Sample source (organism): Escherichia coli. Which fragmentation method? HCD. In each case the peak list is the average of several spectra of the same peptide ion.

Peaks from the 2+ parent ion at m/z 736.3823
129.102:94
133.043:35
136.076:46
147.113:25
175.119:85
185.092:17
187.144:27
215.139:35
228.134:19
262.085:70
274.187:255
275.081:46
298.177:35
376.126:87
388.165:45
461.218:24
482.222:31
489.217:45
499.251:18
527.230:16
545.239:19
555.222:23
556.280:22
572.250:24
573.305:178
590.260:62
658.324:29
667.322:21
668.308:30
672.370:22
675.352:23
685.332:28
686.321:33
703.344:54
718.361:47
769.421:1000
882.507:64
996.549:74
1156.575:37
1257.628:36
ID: LTTC(cam)NIPVPSDVR (0.99)
Modifications: carbamidomethylation on C4 | Elemental formula: C62H106N18O21S | Matched intensity: 82% | Organism: Escherichia coli | Residues the ladder does not order: L1-T2, C4-N5, P9-D11
Matched peaks:
y1	175.119
y2	274.187
y5	573.305
y6	672.370
y7	769.421
y8	882.507
y10	1156.575
y11	1257.628
b2	215.139
b5	590.260
b6	703.344
b3-H2O	298.177
b5-H2O	572.250
b6-H2O	685.332
b6-NH3	686.321
a2	187.144
a6	675.352
internal PS	185.092
internal NI	228.134
internal TC(cam)	262.085
internal C(cam)N	275.081
internal TC(cam)N	376.126
internal C(cam)NI	388.165
internal TC(cam)NI	489.217
immonium C(cam)	133.043